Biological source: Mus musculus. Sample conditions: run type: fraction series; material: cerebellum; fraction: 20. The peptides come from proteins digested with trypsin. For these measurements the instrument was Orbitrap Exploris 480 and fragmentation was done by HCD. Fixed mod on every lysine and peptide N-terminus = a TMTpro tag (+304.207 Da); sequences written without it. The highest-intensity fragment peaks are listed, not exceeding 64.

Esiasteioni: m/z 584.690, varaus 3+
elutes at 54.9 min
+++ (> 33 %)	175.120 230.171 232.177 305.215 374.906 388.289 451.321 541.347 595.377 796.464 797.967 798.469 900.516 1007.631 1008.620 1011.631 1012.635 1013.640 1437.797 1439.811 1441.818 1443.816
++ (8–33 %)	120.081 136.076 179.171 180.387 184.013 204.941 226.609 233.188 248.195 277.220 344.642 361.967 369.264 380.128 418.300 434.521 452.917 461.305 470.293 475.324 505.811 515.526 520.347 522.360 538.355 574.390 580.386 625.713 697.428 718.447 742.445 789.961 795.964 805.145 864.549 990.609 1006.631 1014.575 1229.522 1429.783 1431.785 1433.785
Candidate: KDSAFGSK (confident)
Mods: only the fixed ones
Monoisotopic mass: 1751.0399 Da
Intensity explained: 21%
Cleavages seen: 7 of 7
Order not shown by the fragments: none
Marked peaks:
451.32 y1+
538.36 y2+
595.38 y3+
742.45 y4+
900.52 y6+
369.26 b1++
470.29 b3++
505.81 b4++
520.35 y2-H2O+
796.46 y5-NH3+
120.08 immonium F
305.22 intact tag